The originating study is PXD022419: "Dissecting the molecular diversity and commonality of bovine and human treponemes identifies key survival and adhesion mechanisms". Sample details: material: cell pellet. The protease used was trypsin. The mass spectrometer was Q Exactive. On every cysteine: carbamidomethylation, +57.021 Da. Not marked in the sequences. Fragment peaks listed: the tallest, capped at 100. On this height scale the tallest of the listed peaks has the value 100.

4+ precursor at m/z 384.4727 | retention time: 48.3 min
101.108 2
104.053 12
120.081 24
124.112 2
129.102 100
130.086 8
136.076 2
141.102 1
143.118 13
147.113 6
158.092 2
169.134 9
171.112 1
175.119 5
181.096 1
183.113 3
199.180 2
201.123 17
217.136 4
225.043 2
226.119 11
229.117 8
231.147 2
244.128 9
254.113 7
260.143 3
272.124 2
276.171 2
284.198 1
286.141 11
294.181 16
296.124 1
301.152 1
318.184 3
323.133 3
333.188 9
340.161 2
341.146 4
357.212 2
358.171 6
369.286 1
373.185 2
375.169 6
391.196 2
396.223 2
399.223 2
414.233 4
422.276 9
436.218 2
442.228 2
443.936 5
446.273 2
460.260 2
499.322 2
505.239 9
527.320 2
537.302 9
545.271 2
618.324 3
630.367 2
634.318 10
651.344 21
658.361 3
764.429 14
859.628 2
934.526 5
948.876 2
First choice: IMKDLGLLNDKFK (0.99)
Calculated monoisotopic mass: 1533.8589 Da
Precursor error: +1.8 ppm
Backbone bonds with an ion: 8 of 12
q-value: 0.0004
Matched peaks:
mz,ion
147.113,y1
294.181,y2
422.276,y3
537.302,y4
651.344,y5
764.429,y6
934.526,y8
658.361,b6
129.102,y1-H2O
130.086,y1-NH3
276.171,y2-H2O
634.318,y5-NH3
217.136,a2
630.367,a6
284.198,internal LGL
286.141,internal DLG
357.212,internal KDL
358.171,internal NDK
375.169,internal MKD
391.196,internal DKF
399.223,internal DLGL
505.239,internal NDKF
101.108,K immonium
104.053,M immonium
120.081,F immonium
Probably co-isolated: GDKIFFITGR/3 at m/z 385.22, with y1 175.119, b3 301.152, y3 333.188, b4 414.233, y4 446.273